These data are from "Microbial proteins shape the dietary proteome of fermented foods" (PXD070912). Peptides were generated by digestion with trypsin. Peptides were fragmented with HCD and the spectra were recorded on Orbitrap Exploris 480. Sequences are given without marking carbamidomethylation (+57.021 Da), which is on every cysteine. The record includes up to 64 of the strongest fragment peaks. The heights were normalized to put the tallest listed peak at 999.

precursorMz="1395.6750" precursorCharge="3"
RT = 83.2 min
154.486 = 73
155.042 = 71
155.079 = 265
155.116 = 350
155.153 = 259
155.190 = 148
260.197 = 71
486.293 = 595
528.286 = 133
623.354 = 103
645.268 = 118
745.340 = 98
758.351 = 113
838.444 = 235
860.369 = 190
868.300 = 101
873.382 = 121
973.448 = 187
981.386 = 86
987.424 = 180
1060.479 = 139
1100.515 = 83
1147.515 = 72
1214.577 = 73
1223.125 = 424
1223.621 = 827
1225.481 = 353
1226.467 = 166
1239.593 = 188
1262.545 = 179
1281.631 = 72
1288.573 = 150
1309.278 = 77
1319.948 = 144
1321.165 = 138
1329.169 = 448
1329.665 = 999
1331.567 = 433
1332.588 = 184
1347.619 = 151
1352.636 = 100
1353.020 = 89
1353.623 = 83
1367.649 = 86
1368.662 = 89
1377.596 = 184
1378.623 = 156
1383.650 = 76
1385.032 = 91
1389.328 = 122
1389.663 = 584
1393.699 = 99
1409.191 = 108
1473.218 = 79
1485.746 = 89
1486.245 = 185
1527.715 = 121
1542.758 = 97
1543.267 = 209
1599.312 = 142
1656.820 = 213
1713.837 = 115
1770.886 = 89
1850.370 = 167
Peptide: LNECQLN[Deamidated]NLNALEPDHRVESEGGLIQTWN[Deamidated]SQHPELK
Confidence: 75%
Lower-ranked matches: LNECQLN[Deamidated]NLNALEPDHRVESEGGLIQTWNSQHPELK via the M+1 peak (5%)
Neutral mass: 4184.003 Da
Labelled peaks (best match): 260.197 y2, 486.293 y4, 623.354 y5, 838.444 y7, 1368.662 y11, 1223.621 y21(2+), 1329.665 y23(2+), 1486.245 y26(2+), 1543.267 y27(2+), 1656.820 y29(2+), 1770.886 y31(2+), 645.268 b5, 758.351 b6, 873.382 b7, 987.424 b8, 1100.515 b9, 1214.577 b10, 1527.715 b13, 1352.636 b24(2+), 1409.191 b25(2+), 1473.218 b26(2+), 1850.370 b32(2+), 1321.165 y23-NH3(2+), 1389.663 precursor-H2O(3+)